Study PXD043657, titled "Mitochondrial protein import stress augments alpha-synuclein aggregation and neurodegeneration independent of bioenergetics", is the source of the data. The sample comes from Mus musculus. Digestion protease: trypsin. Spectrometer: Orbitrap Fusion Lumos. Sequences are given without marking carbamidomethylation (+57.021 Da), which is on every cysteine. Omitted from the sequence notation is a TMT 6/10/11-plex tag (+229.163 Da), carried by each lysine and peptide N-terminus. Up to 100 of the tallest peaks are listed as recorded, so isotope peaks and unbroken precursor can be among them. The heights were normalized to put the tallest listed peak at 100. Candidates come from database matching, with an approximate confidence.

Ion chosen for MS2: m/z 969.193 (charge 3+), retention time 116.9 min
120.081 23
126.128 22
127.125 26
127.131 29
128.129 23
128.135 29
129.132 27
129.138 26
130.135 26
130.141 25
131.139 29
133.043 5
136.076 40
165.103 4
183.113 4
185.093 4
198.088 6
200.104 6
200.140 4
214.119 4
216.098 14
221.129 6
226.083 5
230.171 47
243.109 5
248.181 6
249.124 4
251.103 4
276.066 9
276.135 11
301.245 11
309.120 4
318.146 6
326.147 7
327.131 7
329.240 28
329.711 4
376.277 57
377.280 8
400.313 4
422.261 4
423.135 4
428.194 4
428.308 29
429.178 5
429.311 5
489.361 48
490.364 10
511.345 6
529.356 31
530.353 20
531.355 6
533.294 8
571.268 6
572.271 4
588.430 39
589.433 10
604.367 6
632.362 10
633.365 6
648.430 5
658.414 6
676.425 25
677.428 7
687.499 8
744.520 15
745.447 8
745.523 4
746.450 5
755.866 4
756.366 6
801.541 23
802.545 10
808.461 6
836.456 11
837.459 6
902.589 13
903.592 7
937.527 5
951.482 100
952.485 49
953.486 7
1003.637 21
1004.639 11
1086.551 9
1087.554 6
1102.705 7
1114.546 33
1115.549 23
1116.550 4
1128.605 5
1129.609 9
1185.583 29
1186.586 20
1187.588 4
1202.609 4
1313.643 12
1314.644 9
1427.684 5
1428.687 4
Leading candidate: VVTFCDYAQNTFQVTTGGVVLK (confident)
Molecular formula: C126[13C]8H211N29[15N]2O38S
Monoisotopic mass: 2904.5461 Da
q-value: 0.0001
Neutral mass: 2904.557 Da
Matched peaks: 120.081 is immonium F, 126.128 is reporter ion, 127.125 is reporter ion, 127.131 is reporter ion, 128.129 is reporter ion, 128.135 is reporter ion, 129.132 is reporter ion, 129.138 is reporter ion, 130.135 is reporter ion, 130.141 is reporter ion, 131.139 is reporter ion, 133.043 is immonium C(cam), 136.076 is immonium Y, 198.088 is NT-H2O internal, 200.104 is AQ internal, 214.119 is GGV internal, 216.098 is NT internal, 221.129 is TF-CO internal, 230.171 is intact tag, 243.109 is QN internal, 249.124 is TF internal, 276.066 is CD internal, 276.135 is FQ internal, 301.245 is a1, 329.240 is b1, 376.277 is y1, 377.280 is y1 iso1, 400.313 is a2, 423.135 is FCD internal, 428.308 is b2, 429.311 is b2 iso1, 489.361 is y2, 490.364 is y2 iso1, 511.345 is b3-H2O, 529.356 is b3, 588.430 is y3, 589.433 is y3 iso1, 648.430 is a4, 658.414 is b4-H2O, 676.425 is b4, 677.428 is b4 iso1, 687.499 is y4, 744.520 is y5, 745.523 is y5 iso1, 801.541 is y6, 802.545 is y6 iso1, 808.461 is a5, 836.456 is b5, 837.459 is b5 iso1, 902.589 is y7, 903.592 is y7 iso1, 951.482 is b6, 952.485 is b6 iso1, 953.486 is b6 iso2, 1003.637 is y8, 1004.639 is y8 iso1, 1086.551 is a7, 1087.554 is a7 iso1, 1102.705 is y9, 1114.546 is b7, 1115.549 is b7 iso1, 1116.550 is b7 iso2, 1185.583 is b8, 1186.586 is b8 iso1, 1187.588 is b8 iso2, 1313.643 is b9, 1314.644 is b9 iso1, 1427.684 is b10, 1428.687 is b10 iso1